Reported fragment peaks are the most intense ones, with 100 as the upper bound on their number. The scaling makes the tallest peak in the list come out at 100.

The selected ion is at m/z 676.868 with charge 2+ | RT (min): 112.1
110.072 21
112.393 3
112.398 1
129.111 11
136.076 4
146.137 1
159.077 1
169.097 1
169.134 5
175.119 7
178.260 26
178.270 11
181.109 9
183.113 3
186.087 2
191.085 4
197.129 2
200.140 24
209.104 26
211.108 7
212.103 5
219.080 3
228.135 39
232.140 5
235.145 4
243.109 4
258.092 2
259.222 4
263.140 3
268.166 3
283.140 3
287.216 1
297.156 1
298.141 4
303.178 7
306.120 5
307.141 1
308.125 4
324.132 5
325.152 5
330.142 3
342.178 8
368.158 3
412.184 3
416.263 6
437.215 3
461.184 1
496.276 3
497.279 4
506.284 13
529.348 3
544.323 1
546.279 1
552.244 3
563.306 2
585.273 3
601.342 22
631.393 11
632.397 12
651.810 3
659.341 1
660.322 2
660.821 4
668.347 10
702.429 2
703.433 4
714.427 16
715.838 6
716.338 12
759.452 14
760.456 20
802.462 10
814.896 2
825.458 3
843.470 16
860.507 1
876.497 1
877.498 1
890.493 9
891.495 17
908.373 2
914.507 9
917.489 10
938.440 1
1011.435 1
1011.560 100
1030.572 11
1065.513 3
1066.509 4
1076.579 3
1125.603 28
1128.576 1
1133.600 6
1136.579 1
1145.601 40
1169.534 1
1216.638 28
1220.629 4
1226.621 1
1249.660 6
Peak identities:
- y10+, 1011.560
- b2+, 228.135
- y11+, 1125.603
- a2+, 200.140
- y6+, 601.342
- y7+, 714.427
- y8+, 843.470
- y10++, 506.284
- y9+, 914.507
- b3+, 342.178
- y3+, 303.178
- b2-NH3+, 211.108
- y1+, 175.119
- y4+, 416.263
- y2+, 232.140
- b3-NH3+, 325.152
- internal NP, 212.103
- y10-H2O++, 497.279
- internal PAE, 298.141
- internal NPAE, 412.184
- internal NPA, 283.140
- y8-H2O+, 825.458
- y11++, 563.306
- internal GQ, 186.087
- internal PA, 169.097
- y5+, 544.323
ID: NLNPAELGQIAGR - confident
Monoisotopic mass: 1351.7208 Da | Share of listed intensity explained: 42% | Cleavages seen: 11 of 12 | Organism: Rhizobium etli | Measured neutral mass: 1351.721 Da | Order not fixed by the main ion series: N1-L2

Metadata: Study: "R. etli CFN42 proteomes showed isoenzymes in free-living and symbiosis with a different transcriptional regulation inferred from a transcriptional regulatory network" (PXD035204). Source species: Rhizobium etli CFN 42. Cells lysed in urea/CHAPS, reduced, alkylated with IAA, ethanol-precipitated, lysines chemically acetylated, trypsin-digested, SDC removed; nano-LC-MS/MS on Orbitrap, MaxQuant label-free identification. The protein sample was treated with trypsin for digestion. The instrument was LTQ, and the fragmentation method was HCD.